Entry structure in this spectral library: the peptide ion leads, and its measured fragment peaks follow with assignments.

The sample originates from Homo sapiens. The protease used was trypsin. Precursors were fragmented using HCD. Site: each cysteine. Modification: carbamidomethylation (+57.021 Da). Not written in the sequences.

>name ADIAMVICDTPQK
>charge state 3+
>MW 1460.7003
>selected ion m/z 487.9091
(104.0533 13) <M immonium>
(115.0869 6)
(120.0811 9)
(127.0865 7)
(129.1025 9) <y1-H2O+>
(130.0861 6) <y1-NH3+>
(133.0430 24) <C(cam) immonium>
(141.0660 17)
(147.1128 12) <y1+>
(157.1340 7) <IA-CO internal>
(159.0769 12) <a2+>
(175.0900 10) <AM-CO internal>
(185.1290 13) <IA internal>
(185.1646 11)
(187.0716 14) <b2+>
(201.1240 13) <DI-CO internal>
(203.0850 21) <AM internal>
(203.1217 12) <MV-CO internal>
(226.1189 27) <PQ internal>
(229.1191 8) <DI internal>
(231.1160 8) <MV internal>
(258.1453 10) <y2-NH3+>
(271.1479 9)
(274.1222 6) <IC internal>
(275.1711 5) <y2+>
(276.0650 9) <CD internal>
(286.1397 7) <y5-NH3++>
(299.7002 5)
(300.1556 39) <b3+>
(302.1529 13) <AMV internal>
(316.1696 11) <IAM internal>
(318.1104 8)
(337.1869 9)
(338.1725 5)
(354.2122 7) <y3-H2O+>
(355.1983 6) <y3-NH3+>
(371.1925 37) <b4+>
(372.2260 72) <y3+>
(374.6696 13) <y6++>
(377.1118 12) <CDT internal>
(389.1482 15) <ICD internal>
(409.2070 8)
(415.2384 6) <IAMV internal>
(425.2414 8)
(426.2367 12)
(431.2041 13)
(455.2601 7) <y4-H2O+>
(470.2607 10)
(473.2725 38) <y4+>
(474.2318 5)
(502.2310 28) <b5+>
(530.2654 5)
(570.2882 9) <y5-H2O+>
(573.3093 7) <a6+>
(588.2983 30) <y5+>
(598.3916 7)
(601.3018 15) <b6+>
(730.3224 9) <y6-H2O+>
(731.3073 9) <y6-NH3+>
(748.3292 100) <y6+>
(750.3255 6)
(843.4021 5) <y7-H2O+>
(861.4146 35) <y7+>
(960.4853 10) <y8+>
//
Match probability: 99%

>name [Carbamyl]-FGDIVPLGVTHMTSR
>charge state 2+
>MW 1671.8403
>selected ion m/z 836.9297
(101.0714 4)
(102.0554 5)
(110.0716 7) <H immonium>
(115.0872 4)
(120.0810 36) <F immonium>
(129.1023 26)
(136.0753 39)
(143.1183 3)
(144.0808 4)
(147.1127 11)
(163.0868 3) <a1+>
(175.1192 11) <y1+>
(183.1496 10)
(191.0805 23) <b1+>
(200.1400 7)
(201.1237 5)
(205.5769 3)
(211.1440 11)
(223.1645 8)
(223.1854 3)
(226.0816 3)
(226.1188 24)
(226.1405 3)
(227.1017 4)
(228.1342 5)
(230.0778 3)
(235.1083 3)
(248.1613 6)
(299.1388 49)
(320.1246 23) <MTS internal>
(327.1331 55)
(357.1603 11)
(363.1296 48) <b3+>
(370.1086 3)
(398.1695 39)
(405.2144 4)
(411.2635 4)
(448.2196 7) <a4+>
(470.2419 4)
(476.2127 20) <b4+>
(547.3035 4)
(549.7897 12) <y10++>
(553.2828 4)
(557.3642 32)
(564.3288 6)
(571.2893 6)
(631.2919 4) <y5+>
(658.4146 13)
(732.3504 11) <y6+>
(771.5017 4)
(781.4402 3)
(805.0196 3)
(888.4315 12) <y8+>
(902.5331 6)
(937.4862 4)
(1001.5228 4) <y9+>
(1081.5397 4) <y10-NH3+>
(1095.5502 6)
(1096.5499 17)
(1098.5709 100) <y10+>
(1100.5985 8)
(1127.6521 28)
(1197.6389 14) <y11+>
(1198.6198 7)
//
Match probability: 99%